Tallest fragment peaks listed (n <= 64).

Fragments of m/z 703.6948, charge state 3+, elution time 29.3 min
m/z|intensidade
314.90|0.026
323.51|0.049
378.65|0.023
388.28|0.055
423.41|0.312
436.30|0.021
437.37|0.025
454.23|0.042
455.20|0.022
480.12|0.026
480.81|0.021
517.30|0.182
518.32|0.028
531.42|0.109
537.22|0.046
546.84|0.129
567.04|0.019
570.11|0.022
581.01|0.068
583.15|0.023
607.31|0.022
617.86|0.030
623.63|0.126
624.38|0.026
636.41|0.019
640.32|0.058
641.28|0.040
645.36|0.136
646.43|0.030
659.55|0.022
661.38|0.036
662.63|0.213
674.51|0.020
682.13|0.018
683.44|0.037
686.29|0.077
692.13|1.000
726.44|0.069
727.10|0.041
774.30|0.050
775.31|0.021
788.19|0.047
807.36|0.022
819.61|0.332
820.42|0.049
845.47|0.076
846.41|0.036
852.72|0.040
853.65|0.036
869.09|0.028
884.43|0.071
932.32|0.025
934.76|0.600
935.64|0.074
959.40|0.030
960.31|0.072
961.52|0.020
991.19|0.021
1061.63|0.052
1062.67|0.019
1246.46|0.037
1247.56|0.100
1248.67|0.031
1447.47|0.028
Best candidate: QLTEWKYVTDAEKENVR (high)
Formula: C93H145N25O31 | Monoisotopic mass: 2108.0538 Da | Intensity explained: 55%
Explained peaks:
934.76: y15^2
819.61: y13^2
423.41: y7^2
662.63: y11^2
517.30: y4
645.36: y5
546.84: y13^3
623.63: y15^3 or b10-18^2
531.42: y9^2
1247.56: b10-17
845.47: y7
726.44: y12^2
581.01: y10^2
640.32: b5-18
388.28: y3
1061.63: y9
454.23: b4-18
846.41: y7 13C
1248.67: b10-17 13C
646.43: y5 13C
518.32: y4 13C
991.19: y16^2
480.81: y8^2
1062.67: y9 13C

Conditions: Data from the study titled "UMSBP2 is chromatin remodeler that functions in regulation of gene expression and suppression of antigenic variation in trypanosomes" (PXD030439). Sample: Trypanosoma brucei. Conditions of this sample: material: cell lysate; treatment: affinity pull-down with TbUMSBP2 bait; extract: high-salt eluate, SDS-PAGE gel band, tryptic digest. The peptides come from proteins digested with trypsin. Instrument: LTQ Orbitrap; fragmentation: CID. Low-resolution MS/MS; allow 0.5 m/z on fragment masses.